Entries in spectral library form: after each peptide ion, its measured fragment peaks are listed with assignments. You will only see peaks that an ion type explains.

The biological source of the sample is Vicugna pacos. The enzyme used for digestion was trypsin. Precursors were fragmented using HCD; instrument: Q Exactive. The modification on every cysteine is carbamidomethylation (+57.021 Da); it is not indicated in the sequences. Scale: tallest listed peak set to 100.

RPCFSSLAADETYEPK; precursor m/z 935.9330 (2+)
• 129.1020|29.6 y1-H2O
• 130.0859|12.3 y1-NH3
• 136.0752|10.3 Imm-Y
• 147.1125|27.5 y1
• 173.1278|5.1 int. SL-CO
• 201.1226|3.8 int. SL
• 226.1542|25.3 y2-H2O
• 237.1325|3.7 b2-NH3
• 244.1649|100.0 y2
• 254.1605|6.0 b2
• 355.1964|36.4 y3-H2O
• 460.2252|4.1 b8++
• 619.3083|9.7 y5-H2O
• 735.3210|5.0 b6
• 748.3455|4.5 y6-H2O
• 820.4127|6.8 a7
• 848.4050|11.4 b7
• 891.4431|6.7 a8
• 919.4434|15.9 b8
• 926.9278|4.1 p-H2O++
• 927.4276|6.0 p-NH3++
• 962.4866|9.6 a9
• 990.4796|13.5 b9
• 1088.4807|11.4 b10-NH3
• 1105.5079|43.4 b10
• 1234.5547|8.9 b11
• 1609.6943|11.2 b14-H2O
Posterior probability: 99%

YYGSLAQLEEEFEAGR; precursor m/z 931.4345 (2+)
• 136.0754|100.0 Imm-Y
• 158.0920|9.0 y1-NH3
• 173.1278|5.1 int. SL-CO
• 175.1186|20.5 y1
• 200.1024|9.4 int. AQ
• 201.1229|6.0 int. SL
• 215.1148|4.1 y2-NH3
• 221.0912|6.6 int. YG
• 232.1399|9.0 y2
• 240.1335|17.6 int. GSL-H2O
• 241.0813|5.4 int. EE-H2O
• 258.1440|7.7 int. GSL
• 259.0895|6.9 int. EE
• 277.1177|7.1 int. EF
• 286.1500|3.9 y3-NH3
• 290.1127|15.2 int. YGS-H2O
• 299.1382|72.5 a2
• 303.1766|32.0 y3
• 308.1233|10.7 int. YGS
• 313.1852|6.1 int. LAQ
• 327.1329|23.3 b2
• 329.1809|7.1 int. GSLA
• 384.1542|11.4 b3
• 432.2195|8.4 y4
• 453.1742|9.0 b4-H2O
• 471.1840|3.7 b4
• 579.2882|21.5 y5
• 708.3303|15.9 y6
• 819.3573|3.9 y7-H2O
• 837.3720|21.0 y7
• 948.4046|6.3 y8-H2O
• 966.4138|28.5 y8
• 1079.4972|33.0 y9
• 1189.5442|8.7 y10-H2O
• 1190.5358|17.9 y10-NH3
• 1207.5569|20.8 y10
• 1278.5945|39.7 y11
• 1391.6825|10.1 y12
• 1478.7144|5.0 y13
• 1535.7310|18.3 y14
Posterior probability: 99%